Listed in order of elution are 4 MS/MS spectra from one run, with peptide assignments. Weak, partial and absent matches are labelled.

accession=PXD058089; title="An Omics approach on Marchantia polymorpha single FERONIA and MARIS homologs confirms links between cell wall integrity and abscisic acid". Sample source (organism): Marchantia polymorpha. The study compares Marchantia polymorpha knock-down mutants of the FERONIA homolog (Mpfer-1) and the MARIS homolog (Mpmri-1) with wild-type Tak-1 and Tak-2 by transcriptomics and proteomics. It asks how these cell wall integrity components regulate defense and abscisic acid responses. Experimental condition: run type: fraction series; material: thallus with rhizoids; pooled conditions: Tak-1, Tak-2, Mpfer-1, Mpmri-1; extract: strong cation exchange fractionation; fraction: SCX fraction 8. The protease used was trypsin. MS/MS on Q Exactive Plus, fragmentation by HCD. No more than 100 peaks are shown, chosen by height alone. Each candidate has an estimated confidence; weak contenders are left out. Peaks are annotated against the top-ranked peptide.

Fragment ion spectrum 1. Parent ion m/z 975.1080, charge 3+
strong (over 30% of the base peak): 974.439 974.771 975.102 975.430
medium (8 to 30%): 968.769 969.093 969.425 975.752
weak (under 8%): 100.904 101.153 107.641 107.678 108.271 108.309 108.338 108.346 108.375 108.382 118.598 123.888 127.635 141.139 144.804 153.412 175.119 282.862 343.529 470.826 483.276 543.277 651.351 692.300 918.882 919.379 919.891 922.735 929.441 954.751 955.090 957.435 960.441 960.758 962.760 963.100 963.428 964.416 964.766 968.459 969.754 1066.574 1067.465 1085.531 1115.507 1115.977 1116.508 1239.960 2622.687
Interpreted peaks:
175.12  y1
929.44  y8
543.28  y9++
1115.51  y19++
692.30  b5
918.88  b15++
968.77  parent-NH3+++
974.44  parent+++
919.38  b15++ M+1
974.77  parent+++ M+1
975.10  parent+++ M+2
975.43  parent+++ M+3
Best candidate: YQREDEEQESSRPSDRPAESQQNR picked at isotope +2 (weak, 60%)

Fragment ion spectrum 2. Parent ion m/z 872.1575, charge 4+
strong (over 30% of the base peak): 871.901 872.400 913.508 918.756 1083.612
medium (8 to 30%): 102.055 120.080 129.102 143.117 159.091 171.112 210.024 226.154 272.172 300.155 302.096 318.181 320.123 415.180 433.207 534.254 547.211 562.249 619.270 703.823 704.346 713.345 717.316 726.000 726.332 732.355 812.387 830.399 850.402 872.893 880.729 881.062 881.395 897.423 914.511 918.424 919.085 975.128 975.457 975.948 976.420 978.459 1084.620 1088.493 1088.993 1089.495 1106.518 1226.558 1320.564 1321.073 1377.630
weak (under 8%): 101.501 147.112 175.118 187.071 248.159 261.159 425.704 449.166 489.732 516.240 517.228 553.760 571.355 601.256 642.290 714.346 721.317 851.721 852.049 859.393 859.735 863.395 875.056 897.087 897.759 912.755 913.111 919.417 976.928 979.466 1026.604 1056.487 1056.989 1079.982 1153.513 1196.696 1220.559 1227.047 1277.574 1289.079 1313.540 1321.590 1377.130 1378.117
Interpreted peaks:
147.11  y1
248.16  y2
713.35  y6
850.40  y7
425.70  y7++
978.46  y9
489.73  y9++
1106.52  y11
553.76  y11++
1220.56  y12
703.82  y13++
1088.49  y20++
726.00  y20+++
1226.56  y22++
851.72  y23+++
880.73  y24+++
1377.13  y25++
918.42  y25+++
975.13  y27+++
171.11  b2
300.16  b3
415.18  b4
562.25  b5
619.27  b6
732.36  b7
129.10  y1-H2O
1079.98  y20-NH3++
601.26  b6-H2O
143.12  a2
534.25  a5
871.90  parent++++
302.10  internal GED
318.18  internal FGI
320.12  internal DFG
433.21  internal DFGI
449.17  internal GEDF
102.06  imm. E
120.08  imm. F
159.09  imm. W
714.35  y6 M+1
726.33  y20+++ M+1
852.05  y23+++ M+1
881.06  y24+++ M+1
881.40  y24+++ M+2
918.76  y25+++ M+1
919.09  y25+++ M+2
919.42  y25+++ M+3
975.46  y27+++ M+1
979.47  y9 M+1
1088.99  y20++ M+1
1089.50  y20++ M+2
1377.63  y25++ M+1
Best candidate: LGEDFGIISTFEPKPM[+15.9949]QGDWNGAGAHTNYSTK picked at isotope +1 (strong, 90%)
Bonds covered: 18 of 31

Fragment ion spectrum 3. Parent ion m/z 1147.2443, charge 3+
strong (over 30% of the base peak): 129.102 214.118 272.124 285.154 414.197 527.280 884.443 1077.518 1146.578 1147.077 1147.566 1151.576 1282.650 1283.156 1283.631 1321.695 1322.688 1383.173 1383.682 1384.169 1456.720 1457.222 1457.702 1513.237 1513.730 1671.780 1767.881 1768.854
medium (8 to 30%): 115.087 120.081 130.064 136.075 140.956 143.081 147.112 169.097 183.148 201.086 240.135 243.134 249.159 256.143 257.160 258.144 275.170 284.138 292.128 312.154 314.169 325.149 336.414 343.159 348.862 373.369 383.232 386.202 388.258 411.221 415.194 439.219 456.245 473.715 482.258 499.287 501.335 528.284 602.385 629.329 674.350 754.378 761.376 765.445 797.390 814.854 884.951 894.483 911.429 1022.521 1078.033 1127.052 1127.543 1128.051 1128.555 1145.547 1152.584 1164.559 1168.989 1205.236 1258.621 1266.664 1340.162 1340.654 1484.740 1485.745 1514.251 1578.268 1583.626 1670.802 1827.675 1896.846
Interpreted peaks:
147.11  y1
275.17  y2
388.26  y3
501.34  y4
602.39  y5
765.45  y6
383.23  y6++
894.48  y7
1151.58  y9
1321.70  y11
1484.74  y12
1670.80  y13
1767.88  y14
884.44  y14++
1077.52  y17++
1127.05  y18++
1282.65  y21++
1383.17  y23++
1456.72  y24++
1513.24  y25++
143.08  b2
214.12  b3
285.15  b4
414.20  b5
527.28  b6
674.35  b7
761.38  b8
1768.85  b17
129.10  y1-H2O
257.16  y2-H2O
258.14  y2-NH3
115.09  a2
386.20  a5
499.29  a6
201.09  internal AE
243.13  internal EI
256.14  internal PW-CO
272.12  internal AAE
284.14  internal PW
312.15  internal PDV
314.17  internal AEI
343.16  internal AAAE
411.22  internal PDVV
120.08  imm. F
136.08  imm. Y
528.28  b6 M+1
884.95  y14++ M+1
1152.58  y9 M+1
1283.16  y21++ M+1
1322.69  y11 M+1
1383.68  y23++ M+1
1457.22  y24++ M+1
1485.75  y12 M+1
1513.73  y25++ M+1
Best candidate: AAAAEIFSNPDVVKEEPWYGIEQEYTLLQK picked at isotope +1 (very strong, 99%)
Bonds covered: 22 of 29

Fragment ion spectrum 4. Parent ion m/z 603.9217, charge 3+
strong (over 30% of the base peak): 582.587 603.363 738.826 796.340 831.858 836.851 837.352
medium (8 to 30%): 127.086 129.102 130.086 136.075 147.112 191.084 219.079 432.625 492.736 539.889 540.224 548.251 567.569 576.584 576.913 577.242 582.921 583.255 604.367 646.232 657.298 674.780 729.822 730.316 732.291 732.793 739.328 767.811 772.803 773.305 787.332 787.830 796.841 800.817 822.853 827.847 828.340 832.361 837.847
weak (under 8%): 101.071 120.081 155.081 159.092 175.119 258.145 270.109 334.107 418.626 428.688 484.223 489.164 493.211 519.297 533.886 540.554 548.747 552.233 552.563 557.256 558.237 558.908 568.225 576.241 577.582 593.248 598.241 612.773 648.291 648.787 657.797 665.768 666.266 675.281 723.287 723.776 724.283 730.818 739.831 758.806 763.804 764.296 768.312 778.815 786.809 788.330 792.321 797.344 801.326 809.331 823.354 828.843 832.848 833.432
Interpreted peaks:
147.11  y1
519.30  y4
833.43  y6
557.26  y8++
657.30  y10++
738.83  y11++
796.34  y12++
831.86  y13++
219.08  b2
334.11  b3
129.10  y1-H2O
130.09  y1-NH3
258.15  y2-NH3
548.25  y8-H2O++
612.77  y9-H2O++
648.29  y10-H2O++
729.82  y11-H2O++
730.32  y11-NH3++
787.33  y12-H2O++
787.83  y12-NH3++
822.85  y13-H2O++
155.08  b2-CH4SO
270.11  b3-CH4SO
191.08  a2
582.59  parent-CH4SO+++
598.24  parent-NH3+++
101.07  imm. Q
136.08  imm. Y
159.09  imm. W
582.92  parent-CH4SO+++ M+1
583.26  parent-CH4SO+++ M+2
648.79  y10-H2O++ M+1
657.80  y10++ M+1
730.82  y11-NH3++ M+1
739.33  y11++ M+1
739.83  y11++ M+2
788.33  y12-NH3++ M+1
796.84  y12++ M+1
797.34  y12++ M+2
823.35  y13-H2O++ M+1
832.36  y13++ M+1
Best candidate: M[+15.9949]ADYAEELWQMLQK plus a calcium ion in place of two protons (+37.947 Da), site not determined (strong, 90%)
Taxon: Marchantia polymorpha